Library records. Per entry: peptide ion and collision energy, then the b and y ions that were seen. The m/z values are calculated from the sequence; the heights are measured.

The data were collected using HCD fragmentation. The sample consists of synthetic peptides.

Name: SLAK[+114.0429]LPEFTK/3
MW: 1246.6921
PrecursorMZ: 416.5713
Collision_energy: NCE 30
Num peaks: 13
147.113 11 y1
201.123 33 b2
248.160 14 y2
257.653 5 b4(2+)
272.160 5 b3
311.166 27 y5(2+)
395.229 26 y3
488.777 4 y7(2+)
514.298 8 b4
524.271 17 y4
621.324 100 y5
627.382 3 b5
734.408 37 y6

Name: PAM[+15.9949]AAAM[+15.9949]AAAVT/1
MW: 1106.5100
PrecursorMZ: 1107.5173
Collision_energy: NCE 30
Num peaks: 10
169.097 7 b2
316.133 70 b3
387.170 74 b4
458.207 100 b5
529.244 94 b6
676.279 53 b7
747.316 68 b8
818.354 80 b9
889.391 78 b10
988.459 33 b11

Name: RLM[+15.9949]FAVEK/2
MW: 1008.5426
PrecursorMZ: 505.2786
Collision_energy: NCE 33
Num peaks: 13
147.113 100 y1
270.192 2 b2
276.155 46 y2
282.652 4 b4(2+)
318.170 28 b5(2+)
375.224 12 y3
417.228 13 b3
432.226 5 b7(2+)
564.296 33 b4
635.333 55 b5
734.402 77 b6
853.449 2 y7
863.444 53 b7

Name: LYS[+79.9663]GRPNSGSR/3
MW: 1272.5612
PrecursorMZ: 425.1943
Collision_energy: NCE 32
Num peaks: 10
175.119 33 y1
277.155 10 b2
309.154 20 y6(2+)
319.172 6 y3
387.204 7 y7(2+)
406.204 10 y4
415.715 96 y8(2+)
499.214 28 y9(2+)
520.247 6 y5
617.300 100 y6

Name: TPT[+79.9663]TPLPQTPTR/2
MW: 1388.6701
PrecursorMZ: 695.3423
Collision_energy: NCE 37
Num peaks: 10
175.119 16 y1
199.108 16 b2
350.193 11 y6(2+)
373.219 12 y3
380.122 5 b3
474.267 7 y4
699.378 71 y6
812.462 12 y7
909.515 100 y8
1010.563 15 y9